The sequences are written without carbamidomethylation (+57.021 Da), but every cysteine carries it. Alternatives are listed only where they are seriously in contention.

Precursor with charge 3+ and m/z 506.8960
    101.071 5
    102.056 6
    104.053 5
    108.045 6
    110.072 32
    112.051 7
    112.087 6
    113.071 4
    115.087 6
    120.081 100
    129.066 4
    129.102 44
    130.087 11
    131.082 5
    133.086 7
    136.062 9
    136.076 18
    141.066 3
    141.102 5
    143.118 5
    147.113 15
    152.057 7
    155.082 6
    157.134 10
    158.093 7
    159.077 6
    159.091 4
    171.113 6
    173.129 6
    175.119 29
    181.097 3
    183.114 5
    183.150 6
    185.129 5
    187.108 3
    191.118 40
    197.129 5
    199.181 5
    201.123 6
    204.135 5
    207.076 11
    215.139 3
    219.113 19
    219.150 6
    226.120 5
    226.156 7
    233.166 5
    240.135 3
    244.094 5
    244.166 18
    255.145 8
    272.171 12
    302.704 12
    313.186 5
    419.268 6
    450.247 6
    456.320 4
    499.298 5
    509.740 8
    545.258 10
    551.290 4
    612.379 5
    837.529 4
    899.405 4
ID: AFLAGDASHTHS[+79.9663]PK (confidence 98%)
Mods: phosphorylation on S12; Monoisotopic mass: 1517.6664 Da; Bonds covered: 3 of 13; Stretches of unproven order: A1-F2, L3-S12
Peak annotations:
    101.071 5 (int(AG-CO))
    102.056 6 (?)
    104.053 5 (?)
    108.045 6 (?)
    110.072 32 (imm. H)
    112.051 7 (?)
    112.087 6 (?)
    113.071 4 (?)
    115.087 6 (?)
    120.081 100 (imm. F)
    129.066 4 (int(AG))
    129.102 44 (y1-H2O)
    130.087 11 (y1-NH3)
    131.082 5 (int(AS-CO))
    133.086 7 (?)
    136.062 9 (?)
    136.076 18 (?)
    141.066 3 (int(AS-H2O))
    141.102 5 (?)
    143.118 5 (?)
    147.113 15 (y1)
    152.057 7 (?)
    155.082 6 (?)
    157.134 10 (int(LA-CO))
    158.093 7 (?)
    159.077 6 (int(AS))
    159.091 4 (?)
    171.113 6 (?)
    173.129 6 (?)
    175.119 29 (?)
    181.097 3 (?)
    183.114 5 (?)
    183.150 6 (?)
    185.129 5 (int(LA))
    187.108 3 (?)
    191.118 40 (a2)
    197.129 5 (?)
    199.181 5 (?)
    201.123 6 (?)
    204.135 5 (?)
    207.076 11 (?)
    215.139 3 (?)
    219.113 19 (b2)
    219.150 6 (?)
    226.120 5 (?)
    226.156 7 (y2-H2O)
    233.166 5 (?)
    240.135 3 (?)
    244.094 5 (int(AGD))
    244.166 18 (y2)
    255.145 8 (?)
    272.171 12 (?)
    302.704 12 (?)
    313.186 5 (y3-H3PO4)
    419.268 6 (?)
    450.247 6 (y4-H3PO4)
    456.320 4 (?)
    499.298 5 (?)
    509.740 8 (y10-H3PO4++)
    545.258 10 (y11-H3PO4++)
    551.290 4 (y5-H3PO4)
    612.379 5 (?)
    837.529 4 (?)
    899.405 4 (?)

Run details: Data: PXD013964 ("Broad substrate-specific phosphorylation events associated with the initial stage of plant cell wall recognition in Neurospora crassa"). The origin of the sample is Neurospora crassa. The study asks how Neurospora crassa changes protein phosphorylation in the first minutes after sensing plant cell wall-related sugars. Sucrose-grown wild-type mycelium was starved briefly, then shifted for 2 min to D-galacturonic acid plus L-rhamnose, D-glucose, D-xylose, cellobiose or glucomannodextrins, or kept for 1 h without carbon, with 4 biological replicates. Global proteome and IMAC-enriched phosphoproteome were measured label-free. Sample conditions: strain: FGSC 2489; genotype: wild type; medium: Vogel's salts, pre-grown on 2% sucrose; treatment: D-glucose; dose: 2 mM; time: 2 minute; extract: IMAC phosphopeptide enrichment. Data were collected on Q Exactive.